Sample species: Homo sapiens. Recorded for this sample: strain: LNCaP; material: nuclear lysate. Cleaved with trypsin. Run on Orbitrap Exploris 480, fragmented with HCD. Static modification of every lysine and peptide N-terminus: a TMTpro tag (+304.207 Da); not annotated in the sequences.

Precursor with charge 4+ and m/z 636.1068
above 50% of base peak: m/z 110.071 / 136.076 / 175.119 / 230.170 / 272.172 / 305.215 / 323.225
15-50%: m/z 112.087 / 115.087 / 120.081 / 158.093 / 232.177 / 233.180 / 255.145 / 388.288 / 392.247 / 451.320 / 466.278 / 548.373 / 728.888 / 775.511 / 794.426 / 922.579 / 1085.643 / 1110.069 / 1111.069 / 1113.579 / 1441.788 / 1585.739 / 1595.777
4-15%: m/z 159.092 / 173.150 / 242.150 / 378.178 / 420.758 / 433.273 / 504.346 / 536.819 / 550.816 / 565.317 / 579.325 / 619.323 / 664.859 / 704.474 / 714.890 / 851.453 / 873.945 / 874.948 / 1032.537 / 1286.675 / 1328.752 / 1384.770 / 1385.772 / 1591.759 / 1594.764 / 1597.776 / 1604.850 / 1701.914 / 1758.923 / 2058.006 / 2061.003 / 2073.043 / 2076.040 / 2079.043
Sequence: RPGPLM(ox)QGVLQTCRDLPALR - possible
Measured neutral mass: 2540.398 Da
Matched peaks:
112.087 → R-17 immonium
158.093 → y1-17
175.119 → y1
305.215 → whole tag
420.758 → y7^2
550.816 → b7^2
579.325 → b8^2
851.453 → b13^2
1032.537 → y19-17^2
1384.770 → y12
1385.772 → y12 isotope
1441.788 → y13
1701.914 → b13